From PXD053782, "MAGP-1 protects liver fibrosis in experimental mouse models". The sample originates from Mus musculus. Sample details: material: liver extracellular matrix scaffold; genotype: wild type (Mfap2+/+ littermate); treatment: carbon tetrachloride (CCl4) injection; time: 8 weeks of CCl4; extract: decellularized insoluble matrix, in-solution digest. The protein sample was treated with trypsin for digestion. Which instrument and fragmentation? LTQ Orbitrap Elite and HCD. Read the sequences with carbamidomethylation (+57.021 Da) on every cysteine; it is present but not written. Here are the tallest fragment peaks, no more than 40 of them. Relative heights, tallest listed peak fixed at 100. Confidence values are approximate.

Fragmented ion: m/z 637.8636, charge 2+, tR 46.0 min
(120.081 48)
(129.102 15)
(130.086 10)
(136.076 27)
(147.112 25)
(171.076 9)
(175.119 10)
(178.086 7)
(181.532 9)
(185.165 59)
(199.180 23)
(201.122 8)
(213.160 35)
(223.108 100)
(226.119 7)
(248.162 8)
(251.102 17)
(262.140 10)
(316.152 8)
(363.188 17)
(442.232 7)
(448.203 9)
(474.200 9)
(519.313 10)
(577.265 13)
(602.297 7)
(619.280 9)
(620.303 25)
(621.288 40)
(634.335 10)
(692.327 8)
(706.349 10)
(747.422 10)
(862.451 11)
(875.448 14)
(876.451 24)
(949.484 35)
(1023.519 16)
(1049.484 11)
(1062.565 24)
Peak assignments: 147.112: y1 +K, 248.162: y2 +T, 519.313: y5 +GTI, 634.335: y6 +D, 747.422: y7 +I, 862.451: y8 +D, 949.484: y9 +S, 1062.565: y10 +I, 213.160: b2 +VI, 129.102: y1-H2O, 130.086: y1-NH3, 185.165: a2, 316.152: int ISD
Rank 1: VIISDIDGTITK (99%)
Molecular formula: C56H99N13O20; Calculated monoisotopic mass: 1273.7129 Da; Precursor mass error: -0.2 ppm; Bond coverage: 8 of 11; Residues the ladder does not order: V1-I2, G8-I10